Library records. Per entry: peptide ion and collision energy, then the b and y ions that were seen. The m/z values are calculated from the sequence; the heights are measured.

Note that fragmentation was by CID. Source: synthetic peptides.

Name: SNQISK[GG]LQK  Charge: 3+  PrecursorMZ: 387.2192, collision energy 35
147.113 ... 20 (y1) | 194.631 ... 1 (y3++) | 202.082 ... 21 (b2) | 275.171 ... 15 (y2) | 315.700 ... 22 (y4++)
330.141 ... 37 (b3) | 359.216 ... 100 (y5++) | 388.255 ... 2 (y3) | 415.758 ... 40 (y6++) | 443.225 ... 34 (b4)
479.788 ... 34 (y7++) | 507.272 ... 9 (b8++) | 530.257 ... 7 (b5) | 536.809 ... 17 (y8++) | 630.393 ... 4 (y4)
717.425 ... 5 (y5) | 772.395 ... 2 (b6) | 885.479 ... 1 (b7)

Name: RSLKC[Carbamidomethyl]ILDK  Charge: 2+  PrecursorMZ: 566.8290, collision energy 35
244.140 ... 7 (b2) | 244.658 ... 3 (y4++) | 262.140 ... 21 (y2) | 323.179 ... 3 (b5++) | 357.224 ... 8 (b3)
375.224 ... 15 (y3) | 379.721 ... 10 (b6++) | 388.720 ... 1 (y6++) | 436.263 ... 10 (b7++) | 445.262 ... 3 (y7++)
485.319 ... 32 (b4) | 488.308 ... 8 (y4) | 488.778 ... 4 (y8++) | 493.776 ... 100 (b8++) | 645.350 ... 6 (b5)
648.339 ... 11 (y5) | 758.434 ... 23 (b6) | 776.433 ... 6 (y6) | 871.518 ... 49 (b7) | 889.518 ... 3 (y7)
976.550 ... 4 (y8) | 986.545 ... 55 (b8)

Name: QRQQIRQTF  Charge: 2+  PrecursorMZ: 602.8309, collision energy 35
267.134 ... 12 (y2) | 285.167 ... 19 (b2) | 396.722 ... 12 (y6++) | 405.738 ... 31 (b6++) | 413.226 ... 12 (b3)
460.751 ... 12 (y7++) | 469.768 ... 25 (b7++) | 520.291 ... 100 (b8++) | 541.284 ... 12 (b4) | 551.294 ... 25 (y4)
654.368 ... 31 (b5) | 664.378 ... 12 (y5) | 792.436 ... 19 (y6) | 920.495 ... 31 (y7)

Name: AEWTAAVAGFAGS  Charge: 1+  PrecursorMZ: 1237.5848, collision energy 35
509.235 ... 1 (y6) | 608.304 ... 5 (y7) | 630.288 ... 6 (b6) | 679.341 ... 4 (y8) | 729.357 ... 21 (b7)
750.378 ... 2 (y9) | 800.394 ... 26 (b8) | 851.426 ... 3 (y10) | 857.415 ... 21 (b9) | 1004.484 ... 80 (b10)
1037.505 ... 4 (y11) | 1075.521 ... 100 (b11) | 1132.542 ... 100 (b12)

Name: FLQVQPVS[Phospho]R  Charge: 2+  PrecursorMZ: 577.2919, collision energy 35
175.119 ... 4 (y1) | 261.160 ... 18 (b2) | 333.652 ... 1 (y5++) | 342.117 ... 8 (y2) | 383.186 ... 4 (y6++)
389.218 ... 71 (b3) | 441.186 ... 11 (y3) | 447.216 ... 33 (y7++) | 488.287 ... 51 (b4) | 503.758 ... 10 (y8++)
538.238 ... 100 (y4) | 616.345 ... 60 (b5) | 666.297 ... 12 (y5) | 713.398 ... 5 (b6) | 765.365 ... 41 (y6)
812.466 ... 9 (b7) | 893.424 ... 4 (y7) | 979.465 ... 2 (b8) | 1006.508 ... 2 (y8)

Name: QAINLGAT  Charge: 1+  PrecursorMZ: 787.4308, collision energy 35
313.187 ... 12 (b3) | 361.208 ... 4 (y4) | 427.230 ... 20 (b4) | 475.251 ... 19 (y5) | 540.314 ... 32 (b5)
588.335 ... 9 (y6) | 597.336 ... 16 (b6) | 668.373 ... 100 (b7)

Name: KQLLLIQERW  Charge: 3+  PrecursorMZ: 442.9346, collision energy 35
205.097 ... 4 (y1) | 242.168 ... 4 (b4++) | 298.710 ... 5 (b5++) | 309.653 ... 37 (y4++) | 355.252 ... 57 (b6++)
361.198 ... 6 (y2) | 366.195 ... 40 (y5++) | 370.245 ... 4 (b3) | 419.281 ... 24 (b7++) | 422.737 ... 6 (y6++)
479.279 ... 5 (y7++) | 483.329 ... 19 (b4) | 490.241 ... 46 (y3) | 535.821 ... 2 (y8++) | 561.853 ... 16 (b9++)
596.413 ... 100 (b5) | 618.299 ... 94 (y4) | 709.497 ... 22 (b6) | 731.383 ... 7 (y5)

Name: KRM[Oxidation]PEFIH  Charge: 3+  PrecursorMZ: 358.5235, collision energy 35
156.077 ... 75 (y1) | 321.666 ... 25 (y5++) | 329.671 ... 12 (b5++) | 395.184 ... 50 (y6++) | 416.229 ... 38 (y3)
459.747 ... 100 (b7++) | 473.234 ... 62 (y7++)

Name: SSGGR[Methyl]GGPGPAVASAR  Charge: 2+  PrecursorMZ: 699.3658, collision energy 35
246.156 ... 3 (y2) | 289.114 ... 4 (b4) | 333.188 ... 5 (y3) | 404.225 ... 18 (y4) | 412.704 ... 2 (b10++)
413.233 ... 4 (y9++) | 441.743 ... 7 (y10++) | 448.223 ... 8 (b11++) | 459.231 ... 12 (b5) | 470.254 ... 1 (y11++)
497.757 ... 9 (b12++) | 503.294 ... 8 (y5) | 516.253 ... 5 (b6) | 533.275 ... 5 (b13++) | 555.312 ... 4 (y12++)
573.274 ... 9 (b7) | 574.331 ... 5 (y6) | 576.791 ... 2 (b14++) | 583.823 ... 2 (y13++) | 612.334 ... 10 (y14++)
655.850 ... 15 (y15++) | 670.327 ... 5 (b8) | 671.383 ... 32 (y7) | 727.348 ... 9 (b9) | 728.405 ... 8 (y8)
824.401 ... 1 (b10) | 825.458 ... 42 (y9) | 882.479 ... 35 (y10) | 895.438 ... 14 (b11) | 939.501 ... 100 (y11)
994.506 ... 27 (b12) | 1065.544 ... 21 (b13) | 1152.576 ... 9 (b14) | 1223.660 ... 25 (y14)

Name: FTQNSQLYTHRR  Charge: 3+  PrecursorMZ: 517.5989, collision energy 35
249.123 ... 8 (b2) | 366.699 ... 1 (y5++) | 423.241 ... 3 (y6++) | 487.270 ... 4 (y7++) | 491.225 ... 3 (b4)
530.786 ... 8 (y8++) | 587.807 ... 15 (y9++) | 651.837 ... 100 (y10++) | 702.361 ... 26 (y11++)

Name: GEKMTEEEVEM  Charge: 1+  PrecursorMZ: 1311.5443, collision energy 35
446.207 ... 8 (b4) | 547.254 ... 12 (b5) | 676.297 ... 28 (b6) | 765.297 ... 4 (y6) | 805.340 ... 24 (b7)
866.345 ... 4 (y7) | 934.382 ... 32 (b8) | 997.385 ... 12 (y8) | 1033.451 ... 100 (b9) | 1125.480 ... 12 (y9)
1162.493 ... 48 (b10)

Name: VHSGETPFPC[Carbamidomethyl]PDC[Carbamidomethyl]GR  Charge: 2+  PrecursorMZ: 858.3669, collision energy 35
324.167 ... 4 (b3) | 381.188 ... 2 (b4) | 392.171 ... 23 (y3) | 428.203 ... 2 (b8++) | 431.171 ... 2 (y7++)
476.730 ... 2 (b9++) | 510.231 ... 9 (b5) | 553.231 ... 2 (y9++) | 556.745 ... 2 (b10++) | 604.251 ... 26 (y5)
605.271 ... 5 (b11++) | 611.278 ... 27 (b6) | 662.785 ... 3 (b12++) | 668.276 ... 2 (y11++) | 708.331 ... 3 (b7)
740.303 ... 10 (y13++) | 742.800 ... 2 (b13++) | 764.281 ... 4 (y6) | 771.311 ... 5 (b14++) | 808.833 ... 27 (y14++)
861.334 ... 3 (y7) | 952.452 ... 3 (b9) | 1008.403 ... 6 (y8) | 1105.455 ... 100 (y9) | 1112.483 ... 19 (b10)
1206.503 ... 26 (y10) | 1324.563 ... 17 (b12) | 1335.546 ... 2 (y11) | 1392.567 ... 17 (y12) | 1479.599 ... 48 (y13)
1541.615 ... 4 (b14)

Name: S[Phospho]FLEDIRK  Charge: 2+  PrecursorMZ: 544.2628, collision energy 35
266.166 ... 1 (y4++) | 303.214 ... 9 (y2) | 315.074 ... 9 (b2) | 330.687 ... 34 (y5++) | 387.229 ... 35 (y6++)
416.298 ... 70 (y3) | 428.158 ... 31 (b3) | 460.764 ... 100 (y7++) | 471.210 ... 12 (b7++) | 531.325 ... 63 (y4)
557.201 ... 4 (b4) | 660.367 ... 62 (y5) | 672.228 ... 15 (b5) | 773.452 ... 28 (y6) | 785.312 ... 6 (b6)
941.413 ... 17 (b7)

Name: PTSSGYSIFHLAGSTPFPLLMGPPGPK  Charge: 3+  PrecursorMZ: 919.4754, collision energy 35
398.240 ... 2 (y4) | 455.265 ... 2 (y9++) | 495.293 ... 13 (y5) | 503.791 ... 11 (y10++) | 539.254 ... 7 (b10++)
552.314 ... 24 (y6) | 577.326 ... 3 (y11++) | 593.257 ... 3 (b6) | 595.796 ... 6 (b11++) | 625.852 ... 21 (y12++)
631.314 ... 7 (b12++) | 659.825 ... 7 (b13++) | 676.376 ... 8 (y13++) | 680.289 ... 3 (b7) | 683.354 ... 19 (y7)
703.341 ... 4 (b14++) | 719.892 ... 1 (y14++) | 748.403 ... 2 (y15++) | 753.865 ... 21 (b15++) | 783.921 ... 3 (y16++)
793.373 ... 5 (b8) | 796.439 ... 13 (y8) | 802.391 ... 2 (b16++) | 840.463 ... 5 (y17++) | 875.925 ... 16 (b17++)
909.523 ... 9 (y9) | 940.441 ... 2 (b9) | 980.994 ... 3 (b19++) | 982.527 ... 8 (y19++) | 1006.575 ... 57 (y10)
1037.536 ... 10 (b20++) | 1039.069 ... 1 (y20++) | 1077.500 ... 5 (b10) | 1082.585 ... 10 (y21++) | 1103.056 ... 13 (b21++)
1131.567 ... 14 (b22++) | 1153.644 ... 7 (y11) | 1164.116 ... 5 (y22++) | 1180.093 ... 1 (b23++) | 1190.584 ... 5 (b11)
1192.627 ... 9 (y23++) | 1236.143 ... 6 (y24++) | 1250.697 ... 100 (y12) | 1261.621 ... 8 (b12) | 1279.659 ... 24 (y25++)
1318.643 ... 4 (b13) | 1330.183 ... 2 (y26++) | 1351.744 ... 6 (y13) | 1405.675 ... 5 (b14) | 1438.776 ... 3 (y14)
1495.798 ... 10 (y15) | 1506.722 ... 18 (b15) | 1566.835 ... 4 (y16) | 1750.844 ... 4 (b17)